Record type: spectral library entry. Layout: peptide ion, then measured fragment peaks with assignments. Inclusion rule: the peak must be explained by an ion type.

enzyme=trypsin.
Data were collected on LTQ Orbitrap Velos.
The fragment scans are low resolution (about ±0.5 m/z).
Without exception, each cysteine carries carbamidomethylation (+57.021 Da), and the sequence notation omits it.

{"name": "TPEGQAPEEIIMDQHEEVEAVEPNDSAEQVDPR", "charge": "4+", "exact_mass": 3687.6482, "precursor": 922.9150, "ms2": [[272.12,17,"y2+"],[387.21,12,"y3+"],[614.40,45,"y5+"],[615.41,8,"y5+ 13C"],[743.34,14,"y6+"],[744.39,6,"y6+ 13C"],[814.49,8,"y7+"],[901.41,9,"y8+"],[968.07,9,"b17++"],[1017.57,16,"b18++"],[1082.21,25,"b19++"],[1102.25,48,"y29+++"],[1117.65,33,"b20++"],[1167.27,67,"b21++"],[1222.78,12,"b22-H2O++"],[1227.47,37,"y11+"],[1228.52,26,"y11+ 13C"],[1231.77,100,"b22++"],[1356.63,8,"y12+"],[1357.62,5,"y12+ 13C"]]}
Confidence: 99%

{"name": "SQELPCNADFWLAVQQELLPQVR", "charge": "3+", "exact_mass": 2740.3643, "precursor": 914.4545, "ms2": [[458.25,7,"b4+"],[499.36,100,"y4+"],[500.34,22,"y4+ 13C"],[555.38,16,"b5+"],[556.45,6,"b5+ 13C"],[612.38,24,"y5+"],[613.44,8,"y5+ 13C"],[725.50,5,"y6+"],[854.65,5,"y7+"],[982.69,5,"y8+"],[1009.15,15,"b17++"],[1065.37,14,"b18++"],[1110.66,4,"y9+"],[1122.32,64,"b19++"],[1142.80,10,"y19++"],[1162.62,5,"b10+"],[1284.28,13,"b22++"],[1348.65,6,"b11+"],[1349.76,4,"b11+ 13C"],[1461.66,4,"b12+"],[1532.70,4,"b13+"],[1631.76,5,"b14+"],[1632.79,4,"b14+ 13C"]]}
Confidence: 99%

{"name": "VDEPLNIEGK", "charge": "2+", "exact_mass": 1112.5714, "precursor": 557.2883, "ms2": [[204.09,6,"y2+"],[215.02,21,"b2+"],[316.19,10,"a3+ or y3-NH3+"],[333.17,13,"y3+"],[344.14,27,"b3+"],[428.22,6,"y4-H2O+"],[441.36,14,"y8-H2O++ or b4+"],[446.29,12,"y4+"],[450.37,16,"y8++"],[548.08,49,"parent-H2O++"],[560.30,4,"y5+"],[650.35,8,"b6-H2O+"],[668.31,5,"b6+"],[673.40,7,"y6+"],[674.43,3,"y6+ 13C"],[763.44,3,"b7-H2O+"],[770.43,100,"y7+"],[771.41,33,"y7+ 13C"],[781.40,6,"b7+"],[899.46,29,"y8+"],[900.43,13,"y8+ 13C"],[910.47,6,"b8+"],[1014.45,9,"y9+"],[1015.45,5,"y9+ 13C"]]}
Confidence: 99%